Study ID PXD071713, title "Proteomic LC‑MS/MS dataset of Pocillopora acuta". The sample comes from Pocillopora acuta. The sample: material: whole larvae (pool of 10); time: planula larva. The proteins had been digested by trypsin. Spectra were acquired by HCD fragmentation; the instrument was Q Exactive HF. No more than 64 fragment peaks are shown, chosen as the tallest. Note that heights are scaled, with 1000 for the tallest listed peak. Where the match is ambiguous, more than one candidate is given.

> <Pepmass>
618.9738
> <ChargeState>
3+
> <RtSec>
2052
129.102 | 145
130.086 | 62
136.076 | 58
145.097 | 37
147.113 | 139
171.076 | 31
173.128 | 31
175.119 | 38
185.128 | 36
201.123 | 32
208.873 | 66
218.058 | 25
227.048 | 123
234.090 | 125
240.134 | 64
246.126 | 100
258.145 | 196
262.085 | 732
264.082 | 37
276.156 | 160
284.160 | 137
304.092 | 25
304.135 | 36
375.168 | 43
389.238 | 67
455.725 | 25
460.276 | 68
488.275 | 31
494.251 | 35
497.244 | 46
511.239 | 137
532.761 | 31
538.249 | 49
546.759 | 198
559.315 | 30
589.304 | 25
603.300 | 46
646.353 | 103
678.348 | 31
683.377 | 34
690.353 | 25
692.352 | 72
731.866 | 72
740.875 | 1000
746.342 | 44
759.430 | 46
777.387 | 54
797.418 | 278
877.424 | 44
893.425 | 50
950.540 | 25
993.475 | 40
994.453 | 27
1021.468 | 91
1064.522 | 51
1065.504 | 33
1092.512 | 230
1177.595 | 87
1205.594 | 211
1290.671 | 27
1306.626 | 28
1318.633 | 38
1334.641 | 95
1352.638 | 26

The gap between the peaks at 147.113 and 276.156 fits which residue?
It works out to 129.043, which fits glutamate (E) (residue mass 129.043).

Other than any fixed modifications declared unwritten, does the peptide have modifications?
Yes, the following: carbamidomethylation on C2.

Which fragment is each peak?
  740.88 y12^2
  262.09 b2
  797.42 y13^2
  258.15 y2-H2O
  276.16 y2
  129.10 y1-H2O
  147.11 y1
  234.09 a2
  731.87 y12-H2O^2
  692.35 y11^2
  460.28 y4
  389.24 y3
  130.09 y1-NH3
  497.24 y8^2
  877.42 y14^2
  746.34 internal-PSFREE
  375.17 b3
  993.48 y8
  185.13 internal-AI
  494.25 y12^3

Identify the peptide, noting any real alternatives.
TC[Carbamidomethyl]IPSFREEFQAIEK [0.99]